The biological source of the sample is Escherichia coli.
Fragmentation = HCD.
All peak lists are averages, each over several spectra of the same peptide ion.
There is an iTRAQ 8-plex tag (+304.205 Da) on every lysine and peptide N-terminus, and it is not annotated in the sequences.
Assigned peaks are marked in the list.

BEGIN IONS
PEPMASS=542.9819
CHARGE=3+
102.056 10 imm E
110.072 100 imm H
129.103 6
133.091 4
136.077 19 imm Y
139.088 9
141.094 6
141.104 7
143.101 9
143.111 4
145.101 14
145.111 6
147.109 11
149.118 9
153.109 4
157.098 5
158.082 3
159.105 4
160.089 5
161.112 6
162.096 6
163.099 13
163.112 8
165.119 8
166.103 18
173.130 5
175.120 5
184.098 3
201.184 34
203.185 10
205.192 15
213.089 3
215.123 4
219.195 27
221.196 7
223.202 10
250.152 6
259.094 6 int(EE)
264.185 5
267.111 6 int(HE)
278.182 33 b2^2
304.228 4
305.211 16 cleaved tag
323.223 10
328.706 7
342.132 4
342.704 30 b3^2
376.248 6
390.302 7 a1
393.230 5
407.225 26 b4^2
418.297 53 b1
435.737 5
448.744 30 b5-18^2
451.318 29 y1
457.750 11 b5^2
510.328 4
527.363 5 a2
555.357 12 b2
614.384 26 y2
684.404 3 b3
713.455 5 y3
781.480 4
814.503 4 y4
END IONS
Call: LHEETVYK
Estimated probability: 99%
PTMs: only the fixed ones | Calculated monoisotopic mass: 1625.9238 Da | Protein: Acid stress chaperone HdeB (hdeB, P0AET2) | Order not fixed by the main ion series: none